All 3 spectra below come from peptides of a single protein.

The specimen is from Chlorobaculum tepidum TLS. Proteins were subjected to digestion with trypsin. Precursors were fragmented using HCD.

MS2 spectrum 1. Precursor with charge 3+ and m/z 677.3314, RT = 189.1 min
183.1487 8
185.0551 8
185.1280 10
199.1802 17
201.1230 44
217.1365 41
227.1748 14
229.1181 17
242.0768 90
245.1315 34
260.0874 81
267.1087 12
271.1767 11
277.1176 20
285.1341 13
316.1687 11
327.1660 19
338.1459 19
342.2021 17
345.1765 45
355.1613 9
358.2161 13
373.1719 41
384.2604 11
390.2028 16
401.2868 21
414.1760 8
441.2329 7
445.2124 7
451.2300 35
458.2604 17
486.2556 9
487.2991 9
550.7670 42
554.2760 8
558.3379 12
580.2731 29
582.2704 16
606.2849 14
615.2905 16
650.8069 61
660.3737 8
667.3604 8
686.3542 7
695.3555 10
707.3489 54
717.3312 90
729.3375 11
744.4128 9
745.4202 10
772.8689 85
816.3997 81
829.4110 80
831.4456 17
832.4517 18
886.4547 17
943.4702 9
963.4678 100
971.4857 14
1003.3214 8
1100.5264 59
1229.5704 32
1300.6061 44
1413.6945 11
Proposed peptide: GSDILMLAEHFVHEFER
How sure: 0.99
Fragment annotation: 185.1280 -> LA internal, 199.1802 -> IL-CO internal, 201.1230 -> DI-CO internal, 217.1365 -> LM-CO internal, 227.1748 -> IL internal, 229.1181 -> DI internal, 242.0768 -> b3-H2O, 245.1315 -> LM internal, 260.0874 -> b3, 267.1087 -> EH internal, 277.1176 -> EF internal, 285.1341 -> HF internal, 316.1687 -> MLA internal, 338.1459 -> AEH internal, 342.2021 -> DIL internal, 345.1765 -> a4, 355.1613 -> b4-H2O, 358.2161 -> ILM internal, 373.1719 -> b4, 414.1760 -> EHF internal, 445.2124 -> MLAE internal, 451.2300 -> y3, 458.2604 -> a5, 486.2556 -> b5, 550.7670 -> y8++, 580.2731 -> y4, 606.2849 -> y9-H2O++, 615.2905 -> y9++, 650.8069 -> y10++, 707.3489 -> y11++, 717.3312 -> y5, 772.8689 -> y12++, 816.3997 -> y6, 829.4110 -> y13++, 943.4702 -> y15++, 963.4678 -> y7, 1100.5264 -> y8, 1229.5704 -> y9, 1300.6061 -> y10, 1413.6945 -> y11

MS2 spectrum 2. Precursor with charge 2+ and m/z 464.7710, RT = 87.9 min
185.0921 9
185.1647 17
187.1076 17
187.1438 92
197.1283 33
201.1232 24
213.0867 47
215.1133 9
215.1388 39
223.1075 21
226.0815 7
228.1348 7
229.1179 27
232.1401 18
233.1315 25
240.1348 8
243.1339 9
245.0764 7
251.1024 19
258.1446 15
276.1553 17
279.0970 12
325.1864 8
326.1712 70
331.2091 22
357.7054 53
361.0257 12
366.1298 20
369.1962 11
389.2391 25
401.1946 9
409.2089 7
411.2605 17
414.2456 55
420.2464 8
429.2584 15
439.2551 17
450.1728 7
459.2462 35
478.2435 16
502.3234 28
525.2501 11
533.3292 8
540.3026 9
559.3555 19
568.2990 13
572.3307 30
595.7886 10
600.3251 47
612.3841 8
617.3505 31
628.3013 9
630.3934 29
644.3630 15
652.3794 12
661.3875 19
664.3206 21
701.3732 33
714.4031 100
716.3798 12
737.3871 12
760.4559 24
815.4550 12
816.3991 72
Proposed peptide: ITPDILEK
How sure: 0.99
Fragment annotation: 187.1438 -> a2, 197.1283 -> b2-H2O, 215.1388 -> b2, 258.1446 -> y2-H2O, 276.1553 -> y2, 326.1712 -> PDI internal, 357.7054 -> y6++, 389.2391 -> y3, 409.2089 -> b4-H2O, 439.2551 -> PDIL internal, 502.3234 -> y4, 540.3026 -> b5, 568.2990 -> PDILE internal, 600.3251 -> y5-NH3, 617.3505 -> y5, 714.4031 -> y6, 815.4550 -> y7

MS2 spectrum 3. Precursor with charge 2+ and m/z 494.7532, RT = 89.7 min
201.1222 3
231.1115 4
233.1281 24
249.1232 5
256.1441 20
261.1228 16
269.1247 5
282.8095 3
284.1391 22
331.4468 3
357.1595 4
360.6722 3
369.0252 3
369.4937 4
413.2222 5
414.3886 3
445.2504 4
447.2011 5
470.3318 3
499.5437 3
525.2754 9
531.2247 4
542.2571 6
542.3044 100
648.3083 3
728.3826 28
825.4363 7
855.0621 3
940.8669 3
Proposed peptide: YPWPGNVR
How sure: 0.99
Fragment annotation: 233.1281 -> a2, 256.1441 -> PW-CO internal, 261.1228 -> b2, 269.1247 -> PGN internal, 284.1391 -> PW internal, 413.2222 -> y7++, 445.2504 -> y4, 447.2011 -> b3, 525.2754 -> y5-NH3, 542.3044 -> y5, 728.3826 -> y6, 825.4363 -> y7

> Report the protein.
Sigma-54-dependent transcriptional regulator (CT1497, Q8KCC5).

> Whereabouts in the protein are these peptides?
GSDILMLAEHFVHEFER (182-198), YPWPGNVR (218-225), ITPDILEK (243-250).

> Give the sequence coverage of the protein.
The protein has 376 residues and they cover 33 of them (9%).